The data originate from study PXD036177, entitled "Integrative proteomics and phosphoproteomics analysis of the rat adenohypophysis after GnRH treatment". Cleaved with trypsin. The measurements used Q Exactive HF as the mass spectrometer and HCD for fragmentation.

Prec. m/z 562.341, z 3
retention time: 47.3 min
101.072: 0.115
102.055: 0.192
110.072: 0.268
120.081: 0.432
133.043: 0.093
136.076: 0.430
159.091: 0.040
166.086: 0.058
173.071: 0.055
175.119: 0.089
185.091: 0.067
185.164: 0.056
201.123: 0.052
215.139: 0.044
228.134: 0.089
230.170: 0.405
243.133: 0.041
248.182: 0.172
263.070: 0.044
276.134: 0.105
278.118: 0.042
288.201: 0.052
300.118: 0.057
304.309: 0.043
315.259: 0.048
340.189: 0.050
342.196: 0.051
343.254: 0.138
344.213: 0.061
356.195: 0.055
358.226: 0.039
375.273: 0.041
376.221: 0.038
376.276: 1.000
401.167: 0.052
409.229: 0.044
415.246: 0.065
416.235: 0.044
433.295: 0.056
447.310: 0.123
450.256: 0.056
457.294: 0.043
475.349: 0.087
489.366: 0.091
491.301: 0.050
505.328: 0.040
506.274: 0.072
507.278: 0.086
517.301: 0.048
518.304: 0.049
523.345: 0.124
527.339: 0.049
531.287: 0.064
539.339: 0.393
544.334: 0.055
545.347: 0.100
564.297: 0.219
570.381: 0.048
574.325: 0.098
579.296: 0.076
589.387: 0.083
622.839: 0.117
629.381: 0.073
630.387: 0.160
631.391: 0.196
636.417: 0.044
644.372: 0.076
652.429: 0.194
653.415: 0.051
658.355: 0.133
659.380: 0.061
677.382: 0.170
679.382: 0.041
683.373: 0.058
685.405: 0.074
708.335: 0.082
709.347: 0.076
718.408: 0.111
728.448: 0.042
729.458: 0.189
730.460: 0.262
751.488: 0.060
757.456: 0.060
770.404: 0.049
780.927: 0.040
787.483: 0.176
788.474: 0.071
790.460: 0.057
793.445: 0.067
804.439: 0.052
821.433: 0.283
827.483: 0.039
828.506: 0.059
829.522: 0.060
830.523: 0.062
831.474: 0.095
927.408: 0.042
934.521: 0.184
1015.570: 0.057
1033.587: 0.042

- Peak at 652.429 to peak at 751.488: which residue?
  With a residue mass of 99.068, valine (V) matches the gap of 99.059.

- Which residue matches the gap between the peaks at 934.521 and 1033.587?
  The match is valine (V): gap 99.066, residue mass 99.068.

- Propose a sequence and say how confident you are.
  [+229.1629]-NLSGGYLVLYK[+229.1629] [0.99]

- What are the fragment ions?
  376.276: y1 +K[+229.1629], 539.339: y2 +Y, 652.429: y3 +L, 751.488: y4 +V, 344.213: b1 +[+229.1629]-N, 457.294: b2 +L, 544.334: b3 +S, 821.433: b6 +GGY, 934.521: b7 +L, 1033.587: b8 +V, 1015.570: b8-H2O, 793.445: a6, 376.221: int(YLV), 136.076: Y immonium, 230.170: whole tag

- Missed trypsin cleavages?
  No, none.

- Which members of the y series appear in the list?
  y1, y2, y3 and y4.

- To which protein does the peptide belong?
  Dual E2 ubiquitin-conjugating enzyme/E3 ubiquitin-protein ligase BIRC6 (Birc6, A0A0G2JZ53), residues 879 to 889.